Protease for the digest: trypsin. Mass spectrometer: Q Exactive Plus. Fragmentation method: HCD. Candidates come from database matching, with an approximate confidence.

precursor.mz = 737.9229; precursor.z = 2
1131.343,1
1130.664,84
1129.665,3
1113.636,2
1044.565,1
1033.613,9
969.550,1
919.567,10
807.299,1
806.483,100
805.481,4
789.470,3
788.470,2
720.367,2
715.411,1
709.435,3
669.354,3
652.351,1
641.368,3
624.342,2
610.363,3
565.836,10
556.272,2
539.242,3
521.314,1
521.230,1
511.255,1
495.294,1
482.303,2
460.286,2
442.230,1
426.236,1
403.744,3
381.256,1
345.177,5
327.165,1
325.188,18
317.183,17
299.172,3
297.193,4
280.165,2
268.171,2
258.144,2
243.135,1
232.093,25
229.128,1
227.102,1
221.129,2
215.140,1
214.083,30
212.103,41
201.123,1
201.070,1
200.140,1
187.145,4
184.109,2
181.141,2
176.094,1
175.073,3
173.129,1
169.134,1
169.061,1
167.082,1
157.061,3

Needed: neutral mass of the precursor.
(m/z − 1.00728) × 2 = 1473.831 Da.

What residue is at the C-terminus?
Arginine, written R.

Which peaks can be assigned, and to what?
| m/z | ion |
|---|---|
| 181.14 | y_1+ |
| 268.17 | y_2+ |
| 381.26 | y_3+ |
| 482.30 | y_4+ |
| 610.36 | y_5+ |
| 709.44 | y_6+ |
| 806.48 | y_7+ |
| 403.74 | y_7++ |
| 919.57 | y_8+ |
| 460.29 | y_8++ |
| 1033.61 | y_9+ |
| 1130.66 | y_10+ |
| 565.84 | y_10++ |
| 175.07 | b_2+ |
| 232.09 | b_3+ |
| 345.18 | b_4+ |
| 442.23 | b_5+ |
| 556.27 | b_6+ |
| 669.35 | b_7+ |
| 788.47 | y_7-H2O+ |
| 1113.64 | y_10-NH3+ |
| 157.06 | b_2-H2O+ |
| 214.08 | b_3-H2O+ |
| 327.17 | b_4-H2O+ |
| 539.24 | b_6-NH3+ |
| 317.18 | a_4+ |
| 173.13 | int. IS-CO |
| 184.11 | int. PN-CO |
| 187.15 | int. TI-CO |
| 201.12 | int. IS |
| 212.10 | int. PN |
| 215.14 | int. TI |
| 258.14 | int. SGL |
| 325.19 | int. LPN |
| 426.24 | int. PVQT |

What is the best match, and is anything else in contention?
{"SSGLPNIPVQTISR[+6.0201]": 0.99}

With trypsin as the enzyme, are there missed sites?
None were missed.

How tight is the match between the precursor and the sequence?
theoretical_mz=737.9196; error=+4.5 ppm.